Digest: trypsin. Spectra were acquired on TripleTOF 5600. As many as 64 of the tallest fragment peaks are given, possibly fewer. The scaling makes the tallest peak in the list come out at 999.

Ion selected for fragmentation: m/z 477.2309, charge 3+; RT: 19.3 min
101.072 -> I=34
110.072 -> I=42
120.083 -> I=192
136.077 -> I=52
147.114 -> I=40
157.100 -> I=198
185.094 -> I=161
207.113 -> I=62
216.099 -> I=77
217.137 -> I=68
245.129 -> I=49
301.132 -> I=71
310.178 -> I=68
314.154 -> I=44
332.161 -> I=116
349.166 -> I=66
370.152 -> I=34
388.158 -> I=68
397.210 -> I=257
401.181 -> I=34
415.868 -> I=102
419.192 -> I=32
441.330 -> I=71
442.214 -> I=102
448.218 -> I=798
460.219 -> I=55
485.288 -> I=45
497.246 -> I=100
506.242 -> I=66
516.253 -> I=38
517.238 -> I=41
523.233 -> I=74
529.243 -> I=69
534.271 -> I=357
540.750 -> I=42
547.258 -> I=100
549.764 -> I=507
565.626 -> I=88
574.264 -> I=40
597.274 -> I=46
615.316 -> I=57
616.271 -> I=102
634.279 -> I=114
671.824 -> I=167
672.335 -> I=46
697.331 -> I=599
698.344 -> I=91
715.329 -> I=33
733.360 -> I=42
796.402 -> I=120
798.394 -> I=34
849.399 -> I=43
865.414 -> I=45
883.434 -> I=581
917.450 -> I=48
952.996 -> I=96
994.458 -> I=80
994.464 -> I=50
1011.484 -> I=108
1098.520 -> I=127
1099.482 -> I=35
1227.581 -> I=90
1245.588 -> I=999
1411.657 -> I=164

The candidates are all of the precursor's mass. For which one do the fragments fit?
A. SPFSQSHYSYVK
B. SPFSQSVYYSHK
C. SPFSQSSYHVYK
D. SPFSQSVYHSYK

D, SPFSQSVYHSYK. Count of matched b and y ions: 15 for A, 19 for B, 16 for C and 22 for D.

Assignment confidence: 0.99
Peak assignments: imm. Q at 101.072 | imm. H at 110.072 | imm. F at 120.083 | imm. Y at 136.077 | y1 at 147.114 | a2 at 157.100 | b2 at 185.094 | internal SQ at 216.099 | internal PF-CO at 217.137 | internal PF at 245.129 | internal YH at 301.132 | y2 at 310.178 | b3-H2O at 314.154 | b3 at 332.161 | y5++ at 349.166 | internal YHS-H2O at 370.152 | internal YHS at 388.158 | y3 at 397.210 | b4-H2O at 401.181 | y10+++ at 415.868 | b4 at 419.192 | y7++ at 442.214 | y11+++ at 448.218 | internal PFSQ at 460.219 | y8-H2O++ at 497.246 | y8++ at 506.242 | y4-H2O at 516.253 | b9++ at 517.238 | b5-H2O at 529.243 | y4 at 534.271 | y9-H2O++ at 540.750 | b5 at 547.258 | y9++ at 549.764 | b6-H2O at 616.271 | b6 at 634.279 | y11++ at 671.824 | y11++ 13C at 672.335 | y5 at 697.331 | y5 13C at 698.344 | b7-H2O at 715.329 | b7 at 733.360 | y6 at 796.402 | y7-H2O at 865.414 | y7 at 883.434 | y8-NH3 at 994.464 | y8 at 1011.484 | y9 at 1098.520 | y10-H2O at 1227.581 | y10 at 1245.588